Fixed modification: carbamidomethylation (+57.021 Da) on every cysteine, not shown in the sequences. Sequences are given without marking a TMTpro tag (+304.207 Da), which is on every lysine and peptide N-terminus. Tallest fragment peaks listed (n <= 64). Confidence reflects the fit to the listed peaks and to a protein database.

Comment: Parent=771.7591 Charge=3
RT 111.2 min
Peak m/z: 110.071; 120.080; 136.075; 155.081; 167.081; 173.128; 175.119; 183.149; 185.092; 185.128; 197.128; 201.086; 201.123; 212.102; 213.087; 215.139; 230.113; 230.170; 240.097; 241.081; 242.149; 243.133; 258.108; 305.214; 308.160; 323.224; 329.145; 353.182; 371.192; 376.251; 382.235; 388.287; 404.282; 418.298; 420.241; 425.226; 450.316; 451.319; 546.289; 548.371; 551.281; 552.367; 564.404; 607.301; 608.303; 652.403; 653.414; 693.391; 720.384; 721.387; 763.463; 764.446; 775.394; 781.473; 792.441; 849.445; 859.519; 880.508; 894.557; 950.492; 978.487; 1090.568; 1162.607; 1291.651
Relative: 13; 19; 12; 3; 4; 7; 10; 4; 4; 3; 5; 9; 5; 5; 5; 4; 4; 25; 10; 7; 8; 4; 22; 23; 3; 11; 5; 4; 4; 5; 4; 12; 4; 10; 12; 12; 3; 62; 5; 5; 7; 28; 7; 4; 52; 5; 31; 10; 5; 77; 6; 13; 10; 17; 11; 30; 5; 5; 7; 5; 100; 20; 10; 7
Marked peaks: 185.128 = int LA, 201.086 = int AE, 212.102 = int QT-H2O, 215.139 = int EL-CO, 230.113 = int QT, 240.097 = int QE-H2O, 242.149 = int LQ, 243.133 = int EL, 258.108 = int QE, 305.214 = intact tag, 329.145 = int AEQ, 353.182 = int LQE-H2O, 371.192 = int LQE, 382.235 = y4-H2O²⁺, 420.241 = b1, 451.319 = y1, 551.281 = b2, 552.367 = y2, 608.303 = b3, 653.414 = y3, 693.391 = a4, 721.387 = b4, 763.463 = y4-H2O, 764.446 = y4-NH3, 781.473 = y4, 849.445 = b5, 894.557 = y5, 950.492 = a6, 978.487 = b6, 1162.607 = b8, 1291.651 = b9
Suggested sequence: DMGLQELAEQLQTTK - 99%
PTMs: only the fixed ones
Chemical formula: C87[13C]14H171N21[15N]4O33S
Error: +0.5 ppm
Explained intensity: 69%
Bonds covered: 13 of 14
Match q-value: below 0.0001
Source protein: Apoptosis-associated speck-like protein containing a CARD (Pycard, Q9EPB4)
Location: 75-89
Precursor neutral mass: 2312.255 Da

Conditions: Organism(s): Mus musculus. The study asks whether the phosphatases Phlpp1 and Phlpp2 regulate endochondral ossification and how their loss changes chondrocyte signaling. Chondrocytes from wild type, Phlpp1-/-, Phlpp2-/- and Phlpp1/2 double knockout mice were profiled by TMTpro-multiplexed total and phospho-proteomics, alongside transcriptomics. Experimental condition: material: chondrocytes; extract: total protein (unenriched); fraction: 06. Protein cleavage by trypsin. The measurements were made on Orbitrap Fusion Lumos.